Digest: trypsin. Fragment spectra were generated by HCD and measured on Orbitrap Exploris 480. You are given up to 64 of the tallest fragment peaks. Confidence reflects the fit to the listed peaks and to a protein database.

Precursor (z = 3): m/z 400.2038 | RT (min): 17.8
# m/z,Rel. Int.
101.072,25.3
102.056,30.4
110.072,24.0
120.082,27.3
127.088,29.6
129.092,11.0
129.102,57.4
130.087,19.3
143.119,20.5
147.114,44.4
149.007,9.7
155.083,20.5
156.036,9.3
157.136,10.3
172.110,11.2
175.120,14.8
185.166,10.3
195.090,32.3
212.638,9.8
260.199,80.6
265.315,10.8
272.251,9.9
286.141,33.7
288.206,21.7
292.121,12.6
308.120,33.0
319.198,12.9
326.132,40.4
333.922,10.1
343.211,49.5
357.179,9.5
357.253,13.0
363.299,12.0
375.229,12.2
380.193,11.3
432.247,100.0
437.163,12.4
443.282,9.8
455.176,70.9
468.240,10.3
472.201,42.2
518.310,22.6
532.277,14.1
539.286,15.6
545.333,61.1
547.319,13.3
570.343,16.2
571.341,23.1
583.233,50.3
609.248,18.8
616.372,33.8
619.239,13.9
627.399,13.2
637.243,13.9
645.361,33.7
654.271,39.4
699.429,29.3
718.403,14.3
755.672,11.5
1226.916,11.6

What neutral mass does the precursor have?
1197.590 Da, i.e. (m/z − 1.00728) × 3.

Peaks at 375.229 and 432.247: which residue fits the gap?
The two peaks differ by 57.018; this matches glycine (G), residue mass 57.021.

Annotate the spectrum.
{"y1": 147.114, "y2": 260.199, "y3": 375.229, "y4": 432.247, "y5": 545.333, "y6": 616.372, "b2": 195.090, "b3": 326.132, "b4": 455.176, "b5": 583.233, "b5++": 292.121, "b6": 654.271, "y1-H2O": 129.102, "y1-NH3": 130.087, "b3-H2O": 308.120, "b4-H2O": 437.163, "b6-NH3": 637.243, "internal-LGD": 286.141, "internal-ALGD": 357.179, "immonium Q": 101.072, "immonium E": 102.056, "immonium H": 110.072}

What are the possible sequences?
#1 HGMEQALGDLK | confident

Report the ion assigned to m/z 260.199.
At m/z 260.199 the ion is y2, which denotes the last 2 residues (LK), charge 1+.

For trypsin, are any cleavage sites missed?
No missed sites.

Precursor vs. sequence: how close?
The deviation from the calculated m/z of 400.2010 is +7.0 ppm.

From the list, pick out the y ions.
y1, y2, y3, y4, y5 and y6.